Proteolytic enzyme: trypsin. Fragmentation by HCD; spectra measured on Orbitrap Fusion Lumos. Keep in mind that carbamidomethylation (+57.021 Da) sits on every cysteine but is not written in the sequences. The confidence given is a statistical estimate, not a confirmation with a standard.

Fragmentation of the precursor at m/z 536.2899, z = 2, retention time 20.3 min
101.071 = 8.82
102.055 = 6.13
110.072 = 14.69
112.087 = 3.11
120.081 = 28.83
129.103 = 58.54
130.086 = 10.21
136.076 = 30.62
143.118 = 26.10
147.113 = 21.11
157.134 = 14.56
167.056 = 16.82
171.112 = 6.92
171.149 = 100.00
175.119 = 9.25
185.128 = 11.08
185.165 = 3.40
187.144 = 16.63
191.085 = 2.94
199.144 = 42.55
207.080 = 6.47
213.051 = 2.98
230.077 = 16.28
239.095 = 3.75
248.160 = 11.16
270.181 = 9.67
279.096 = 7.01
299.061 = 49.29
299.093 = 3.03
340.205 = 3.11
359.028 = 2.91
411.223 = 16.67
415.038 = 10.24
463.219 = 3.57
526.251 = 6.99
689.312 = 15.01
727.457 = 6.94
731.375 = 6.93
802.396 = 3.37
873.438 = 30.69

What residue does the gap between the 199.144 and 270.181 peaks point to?
Here the gap is 71.037, a match for alanine (A) with its residue mass of 71.037.

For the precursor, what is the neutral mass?
1070.565 Da; that is (m/z − 1.00728) times 2.

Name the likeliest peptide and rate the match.
VVAIYDYTK - 99%

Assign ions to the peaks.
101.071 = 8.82 [?]
102.055 = 6.13 [?]
110.072 = 14.69 [?]
112.087 = 3.11 [?]
120.081 = 28.83 [?]
129.103 = 58.54 [y1-H2O]
130.086 = 10.21 [y1-NH3]
136.076 = 30.62 [Y immonium]
143.118 = 26.10 [int VA-CO]
147.113 = 21.11 [y1]
157.134 = 14.56 [int AI-CO]
167.056 = 16.82 [?]
171.112 = 6.92 [int VA]
171.149 = 100.00 [a2]
175.119 = 9.25 [?]
185.128 = 11.08 [int AI]
185.165 = 3.40 [?]
187.144 = 16.63 [?]
191.085 = 2.94 [?]
199.144 = 42.55 [b2]
207.080 = 6.47 [?]
213.051 = 2.98 [?]
230.077 = 16.28 [?]
239.095 = 3.75 [?]
248.160 = 11.16 [y2]
270.181 = 9.67 [b3]
279.096 = 7.01 [int YD]
299.061 = 49.29 [?]
299.093 = 3.03 [?]
340.205 = 3.11 [?]
359.028 = 2.91 [?]
411.223 = 16.67 [y3]
415.038 = 10.24 [?]
463.219 = 3.57 [int AIYD]
526.251 = 6.99 [y4]
689.312 = 15.01 [y5]
727.457 = 6.94 [?]
731.375 = 6.93 [?]
802.396 = 3.37 [y6]
873.438 = 30.69 [y7]

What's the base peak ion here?
Peak m/z 171.149 -> a2: the first 2 residues (VV), charge 1+, minus CO.